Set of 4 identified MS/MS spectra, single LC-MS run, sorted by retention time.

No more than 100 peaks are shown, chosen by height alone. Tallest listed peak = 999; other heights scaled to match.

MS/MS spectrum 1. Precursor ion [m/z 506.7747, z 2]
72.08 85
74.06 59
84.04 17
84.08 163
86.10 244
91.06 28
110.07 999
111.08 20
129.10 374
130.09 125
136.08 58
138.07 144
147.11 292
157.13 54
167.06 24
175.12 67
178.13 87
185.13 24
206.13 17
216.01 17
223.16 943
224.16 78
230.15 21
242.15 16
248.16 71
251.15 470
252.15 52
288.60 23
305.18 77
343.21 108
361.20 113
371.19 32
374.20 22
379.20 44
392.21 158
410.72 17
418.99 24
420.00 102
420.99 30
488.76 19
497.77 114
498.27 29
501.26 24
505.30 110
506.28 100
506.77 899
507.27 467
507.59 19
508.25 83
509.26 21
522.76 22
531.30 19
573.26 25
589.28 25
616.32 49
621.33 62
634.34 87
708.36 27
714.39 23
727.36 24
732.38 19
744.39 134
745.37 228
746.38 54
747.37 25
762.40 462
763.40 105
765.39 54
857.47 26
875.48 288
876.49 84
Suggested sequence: HIQEISGTK (firm)
Molecular formula: C43H73N13O15
Theoretical neutral mass: 1011.5349 Da
Share of listed intensity explained: 83%
Backbone bonds with an ion: 7 of 8
Peak labels:
147.11  y1
248.16  y2
305.18  y3
392.21  y4
634.34  y6
762.40  y7
875.48  y8
251.15  b2
379.20  b3
621.33  b5
708.36  b6
765.39  b7
129.10  y1-H2O
130.09  y1-NH3
230.15  y2-H2O
374.20  y4-H2O
744.39  y7-H2O
745.37  y7-NH3
857.47  y8-H2O
361.20  b3-H2O
223.16  a2
497.77  prec-H2O 2+
506.77  prec 2+
242.15  int IQ
371.19  int IQE
74.06  immonium T
84.04  immonium E-H2O
84.08  immonium K-NH3
86.10  immonium L/I
110.07  immonium H
111.08  immonium H 13C
224.16  a2 13C
252.15  b2 13C
507.27  prec 2+ 13C
746.38  y7-NH3 13C
763.40  y7 13C
876.49  y8 13C

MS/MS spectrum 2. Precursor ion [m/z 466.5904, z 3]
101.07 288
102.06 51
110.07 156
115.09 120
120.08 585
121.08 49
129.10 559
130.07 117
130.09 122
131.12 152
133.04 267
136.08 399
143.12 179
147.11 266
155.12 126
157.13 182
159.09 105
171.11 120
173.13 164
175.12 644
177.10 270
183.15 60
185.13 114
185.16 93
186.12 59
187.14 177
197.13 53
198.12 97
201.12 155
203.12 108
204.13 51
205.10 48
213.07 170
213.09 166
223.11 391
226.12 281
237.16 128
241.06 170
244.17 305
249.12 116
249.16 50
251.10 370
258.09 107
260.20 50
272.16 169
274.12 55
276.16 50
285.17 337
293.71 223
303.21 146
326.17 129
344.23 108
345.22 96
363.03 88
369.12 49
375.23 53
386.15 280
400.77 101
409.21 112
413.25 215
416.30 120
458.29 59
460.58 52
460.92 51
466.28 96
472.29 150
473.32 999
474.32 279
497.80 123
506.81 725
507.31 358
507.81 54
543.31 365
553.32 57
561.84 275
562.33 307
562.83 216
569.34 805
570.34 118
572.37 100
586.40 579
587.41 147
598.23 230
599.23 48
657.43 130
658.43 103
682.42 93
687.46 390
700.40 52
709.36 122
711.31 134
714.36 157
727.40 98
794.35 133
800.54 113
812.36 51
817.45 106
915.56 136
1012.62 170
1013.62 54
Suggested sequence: C(cam)PQPDLTLGLKR (firm)
Molecular formula: C60H104N18O18S
Theoretical neutral mass: 1396.7497 Da
Share of listed intensity explained: 45%
Backbone bonds with an ion: 11 of 11
Peak labels:
175.12  y1
303.21  y2
416.30  y3
473.32  y4
237.16  y4 2+
586.40  y5
293.71  y5 2+
687.46  y6
344.23  y6 2+
800.54  y7
400.77  y7 2+
915.56  y8
458.29  y8 2+
1012.62  y9
506.81  y9 2+
413.25  y11 3+
258.09  b2
386.15  b3
598.23  b5
711.31  b6
812.36  b7
497.80  y9-H2O 2+
561.84  y10-H2O 2+
562.33  y10-NH3 2+
369.12  b3-NH3
794.35  b7-H2O
133.04  a1
460.58  prec-H2O 3+
272.16  int TLG
326.17  int PDL
101.07  immonium Q
460.92  prec-H2O 3+ 13C
474.32  y4 13C
507.31  y9 2+ 13C
507.81  y9 2+ 13C2
587.41  y5 13C
599.23  b5 13C
1013.62  y9 13C

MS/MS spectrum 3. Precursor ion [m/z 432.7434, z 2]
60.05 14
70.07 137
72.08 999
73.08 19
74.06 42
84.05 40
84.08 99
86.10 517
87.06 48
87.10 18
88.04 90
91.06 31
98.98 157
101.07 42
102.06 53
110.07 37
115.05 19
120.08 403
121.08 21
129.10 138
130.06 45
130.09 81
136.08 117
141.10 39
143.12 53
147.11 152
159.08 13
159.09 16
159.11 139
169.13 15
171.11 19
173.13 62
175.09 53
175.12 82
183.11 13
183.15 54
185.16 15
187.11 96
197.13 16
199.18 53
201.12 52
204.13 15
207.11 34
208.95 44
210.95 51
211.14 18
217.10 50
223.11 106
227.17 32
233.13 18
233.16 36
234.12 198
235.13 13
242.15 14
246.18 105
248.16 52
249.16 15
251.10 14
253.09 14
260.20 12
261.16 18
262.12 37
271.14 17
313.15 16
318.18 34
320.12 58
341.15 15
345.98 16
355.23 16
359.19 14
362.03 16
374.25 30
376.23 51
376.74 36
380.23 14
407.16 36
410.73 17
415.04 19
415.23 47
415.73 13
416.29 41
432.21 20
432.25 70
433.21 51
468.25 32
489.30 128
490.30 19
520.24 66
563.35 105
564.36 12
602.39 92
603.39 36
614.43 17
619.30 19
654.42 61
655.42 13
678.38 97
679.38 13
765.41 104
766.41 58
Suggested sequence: VSDFGLVK (firm)
Molecular formula: C40H65N9O12
Theoretical neutral mass: 863.4753 Da
Share of listed intensity explained: 55%
Backbone bonds with an ion: 6 of 7
Peak labels:
147.11  y1
246.18  y2
416.29  y4
563.35  y5
678.38  y6
765.41  y7
187.11  b2
619.30  b6
129.10  y1-H2O
130.09  y1-NH3
159.11  a2
143.12  int GL-CO
171.11  int GL
318.18  int FGL
320.12  int DFG
407.16  int SDFG
433.21  int DFGL
60.05  immonium S
72.08  immonium V
84.08  immonium K-NH3
86.10  immonium L/I
88.04  immonium D
120.08  immonium F
73.08  immonium V 13C
87.10  immonium L/I 13C
121.08  immonium F 13C
564.36  y5 13C
679.38  y6 13C
766.41  y7 13C

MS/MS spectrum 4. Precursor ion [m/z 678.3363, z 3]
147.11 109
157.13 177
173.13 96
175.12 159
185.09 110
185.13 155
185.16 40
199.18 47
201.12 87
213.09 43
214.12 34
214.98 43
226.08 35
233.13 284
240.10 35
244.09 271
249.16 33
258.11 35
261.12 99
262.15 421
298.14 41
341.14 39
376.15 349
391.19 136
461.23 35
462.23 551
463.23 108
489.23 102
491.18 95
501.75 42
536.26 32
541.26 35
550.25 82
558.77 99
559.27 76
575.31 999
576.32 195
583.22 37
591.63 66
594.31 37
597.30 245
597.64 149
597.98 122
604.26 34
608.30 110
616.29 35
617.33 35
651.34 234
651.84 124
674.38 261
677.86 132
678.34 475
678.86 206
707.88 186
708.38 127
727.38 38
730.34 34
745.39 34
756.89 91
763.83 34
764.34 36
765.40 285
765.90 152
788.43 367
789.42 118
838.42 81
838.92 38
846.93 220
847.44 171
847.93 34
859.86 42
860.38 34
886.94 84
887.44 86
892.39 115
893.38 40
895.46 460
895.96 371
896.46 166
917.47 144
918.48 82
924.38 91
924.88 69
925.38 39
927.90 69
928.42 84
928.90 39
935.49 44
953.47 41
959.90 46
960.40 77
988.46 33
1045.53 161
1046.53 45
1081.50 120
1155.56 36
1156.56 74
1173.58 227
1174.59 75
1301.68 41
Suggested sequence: GADPYDLKQQENVLAESR (firm)
Molecular formula: C86H137N25O32
Theoretical neutral mass: 2031.9861 Da
Share of listed intensity explained: 81%
Backbone bonds with an ion: 15 of 17
Peak labels:
175.12  y1
262.15  y2
391.19  y3
462.23  y4
575.31  y5
674.38  y6
788.43  y7
917.47  y8
1045.53  y9
1173.58  y10
1301.68  y11
651.34  y11 2+
707.88  y12 2+
765.40  y13 2+
846.93  y14 2+
895.46  y15 2+
597.30  y15 3+
244.09  b3
341.14  b4
988.46  b9
558.77  b10 2+
1155.56  y10-H2O
1156.56  y10-NH3
756.89  y13-NH3 2+
838.42  y14-NH3 2+
886.94  y15-NH3 2+
226.08  b3-H2O
550.25  b10-NH3 2+
678.34  prec 3+
157.13  int LA-CO
185.09  int DP-CO
185.13  int LA
213.09  int DP
214.12  int NV
233.13  int PY-CO
240.10  int QE-H2O
258.11  int QE
261.12  int PY
376.15  int DPY
489.23  int PYDL
491.18  int DPYD
617.33  int PYDLK
745.39  int PYDLKQ
463.23  y4 13C
559.27  b10 2+ 13C
576.32  y5 13C
597.64  y15 3+ 13C
597.98  y15 3+ 13C2
651.84  y11 2+ 13C
708.38  y12 2+ 13C
765.90  y13 2+ 13C
789.42  y7 13C
838.92  y14-NH3 2+ 13C
847.44  y14 2+ 13C
887.44  y15-NH3 2+ 13C
895.96  y15 2+ 13C
896.46  y15 2+ 13C2
918.48  y8 13C
1046.53  y9 13C
1174.59  y10 13C

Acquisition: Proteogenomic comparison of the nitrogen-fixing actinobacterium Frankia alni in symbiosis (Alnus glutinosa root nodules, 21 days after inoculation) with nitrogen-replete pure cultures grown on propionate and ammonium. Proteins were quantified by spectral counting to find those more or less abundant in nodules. Experimental condition: organism: Frankia alni; strain: ACN14a. For digestion, trypsin was used. Mass spectrometer: Q Exactive HF.